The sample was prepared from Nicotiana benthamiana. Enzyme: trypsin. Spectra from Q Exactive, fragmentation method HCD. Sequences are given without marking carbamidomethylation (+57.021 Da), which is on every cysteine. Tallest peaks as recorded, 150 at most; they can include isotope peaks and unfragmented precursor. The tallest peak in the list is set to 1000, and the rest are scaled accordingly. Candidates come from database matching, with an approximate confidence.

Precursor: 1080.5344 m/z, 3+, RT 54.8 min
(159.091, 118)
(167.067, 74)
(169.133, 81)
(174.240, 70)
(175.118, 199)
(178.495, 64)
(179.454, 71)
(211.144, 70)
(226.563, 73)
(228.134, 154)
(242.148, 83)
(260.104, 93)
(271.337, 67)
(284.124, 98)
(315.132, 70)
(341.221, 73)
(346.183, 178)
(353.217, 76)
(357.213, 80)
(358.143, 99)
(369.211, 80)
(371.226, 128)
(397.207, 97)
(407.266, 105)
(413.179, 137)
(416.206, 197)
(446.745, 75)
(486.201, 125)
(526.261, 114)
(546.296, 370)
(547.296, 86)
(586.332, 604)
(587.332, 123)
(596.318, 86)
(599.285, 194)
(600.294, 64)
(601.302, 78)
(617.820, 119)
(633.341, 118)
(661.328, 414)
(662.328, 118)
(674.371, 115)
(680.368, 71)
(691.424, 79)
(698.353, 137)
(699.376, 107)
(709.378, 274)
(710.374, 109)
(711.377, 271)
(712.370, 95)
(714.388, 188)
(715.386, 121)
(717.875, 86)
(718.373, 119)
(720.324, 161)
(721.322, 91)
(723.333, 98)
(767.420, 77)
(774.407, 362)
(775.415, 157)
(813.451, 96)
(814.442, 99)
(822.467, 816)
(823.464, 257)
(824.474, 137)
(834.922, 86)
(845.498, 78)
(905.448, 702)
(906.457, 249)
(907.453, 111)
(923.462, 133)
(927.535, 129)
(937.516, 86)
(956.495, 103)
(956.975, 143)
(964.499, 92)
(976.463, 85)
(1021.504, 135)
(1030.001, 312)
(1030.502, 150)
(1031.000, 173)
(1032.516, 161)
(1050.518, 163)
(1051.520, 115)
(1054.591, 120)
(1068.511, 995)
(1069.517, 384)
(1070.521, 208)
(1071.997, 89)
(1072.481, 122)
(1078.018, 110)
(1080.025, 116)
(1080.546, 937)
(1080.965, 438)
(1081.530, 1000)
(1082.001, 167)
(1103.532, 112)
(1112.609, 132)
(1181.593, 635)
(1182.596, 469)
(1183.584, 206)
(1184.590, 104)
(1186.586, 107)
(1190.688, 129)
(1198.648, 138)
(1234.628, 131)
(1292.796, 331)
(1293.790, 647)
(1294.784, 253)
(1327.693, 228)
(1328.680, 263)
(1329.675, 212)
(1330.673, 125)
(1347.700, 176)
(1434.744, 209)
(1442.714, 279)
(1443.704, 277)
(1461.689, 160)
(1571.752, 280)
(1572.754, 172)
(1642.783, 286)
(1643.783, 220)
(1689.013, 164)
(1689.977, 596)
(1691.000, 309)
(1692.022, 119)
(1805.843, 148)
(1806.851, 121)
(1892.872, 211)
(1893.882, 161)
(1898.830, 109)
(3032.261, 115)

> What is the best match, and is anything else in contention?
MAGRPPVLPSNNLSYAENFLYMLDSLGNR [0.99]

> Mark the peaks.
| m/z | ion |
|---|---|
| 175.118 | y1 |
| 211.144 | int(LP) |
| 228.134 | int(NL) |
| 260.104 | b3 |
| 346.183 | y3 |
| 407.266 | int(PPVL) |
| 413.179 | int(PSNN) |
| 416.206 | b4 |
| 526.261 | int(PSNNL) |
| 546.296 | y5 |
| 547.296 | y5 M+1 |
| 617.820 | b12^2+ |
| 661.328 | y6 |
| 662.328 | y6 M+1 |
| 674.371 | b13^2+ |
| 709.378 | b7 |
| 717.875 | b14^2+ |
| 718.373 | b14^2+ M+1 |
| 774.407 | y7 |
| 775.415 | y7 M+1 |
| 822.467 | b8 |
| 823.464 | b8 M+1 |
| 824.474 | b8 M+2 |
| 834.922 | b16^2+ |
| 905.448 | y8 |
| 906.457 | y8 M+1 |
| 907.453 | y8 M+2 |
| 1021.504 | b19-17^2+ |
| 1030.001 | b19^2+ |
| 1030.502 | b19^2+ M+1 |
| 1031.000 | b19^2+ M+2 |
| 1068.511 | y9 |
| 1069.517 | y9 M+1 |
| 1070.521 | y9 M+2 |
| 1078.018 | b20-17^2+ |
| 1181.593 | y10 |
| 1182.596 | y10 M+1 |
| 1234.628 | b12 |
| 1328.680 | y11 |
| 1329.675 | y11 M+1 |
| 1330.673 | y11 M+2 |
| 1347.700 | b13 |
| 1434.744 | b14 |
| 1442.714 | y12 |
| 1571.752 | y13 |
| 1572.754 | y13 M+1 |
| 1642.783 | y14 |
| 1643.783 | y14 M+1 |
| 1805.843 | y15 |
| 1806.851 | y15 M+1 |
| 1892.872 | y16 |
| 1893.882 | y16 M+1 |

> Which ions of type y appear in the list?
y1, y3, y5, y6, y7, y8, y9, y10, y11, y12, y13, y14, y15 and y16.

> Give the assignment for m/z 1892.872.
m/z: 1892.872 | Ion: y16 | Description: the last 16 residues (SYAENFLYMLDSLGNR), charge 1+

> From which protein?
Citrate synthase, glyoxysomal (LOC107815303, A0AC58TKB5, Nicotiana tabacum), residues 239 to 267.

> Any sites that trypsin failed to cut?
None.